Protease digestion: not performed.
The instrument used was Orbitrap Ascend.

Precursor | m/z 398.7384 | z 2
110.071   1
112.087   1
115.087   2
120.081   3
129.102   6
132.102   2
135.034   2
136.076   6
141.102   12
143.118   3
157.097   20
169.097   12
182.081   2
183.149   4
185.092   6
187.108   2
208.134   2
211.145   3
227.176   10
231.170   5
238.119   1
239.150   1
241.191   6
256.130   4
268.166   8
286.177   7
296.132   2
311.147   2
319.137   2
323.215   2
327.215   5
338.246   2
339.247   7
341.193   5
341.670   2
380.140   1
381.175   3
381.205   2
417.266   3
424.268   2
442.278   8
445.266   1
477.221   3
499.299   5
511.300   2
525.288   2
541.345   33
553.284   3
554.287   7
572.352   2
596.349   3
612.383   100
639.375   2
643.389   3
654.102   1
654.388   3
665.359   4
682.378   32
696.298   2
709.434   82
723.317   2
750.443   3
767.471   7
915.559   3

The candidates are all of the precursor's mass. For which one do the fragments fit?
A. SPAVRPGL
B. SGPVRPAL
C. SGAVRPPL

Selected: A, SPAVRPGL.

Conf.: high
Assignments: 612.383 [y(6)]; 709.434 [y(7)]; 541.345 [y(5)]; 157.097 [a(2)]; 141.102 [internal-PA-CO]; 169.097 [internal-PA]; 268.166 [y(3)-H2O]; 442.278 [y(4)]; 286.177 [y(3)]; 185.092 [b(2)]; 327.215 [internal-AVR]; 256.130 [b(3)]; 424.268 [y(4)-H2O]; 511.300 [b(5)]; 132.102 [y(1)]; 238.119 [b(3)-H2O]; 112.087 [R-NH3 immonium]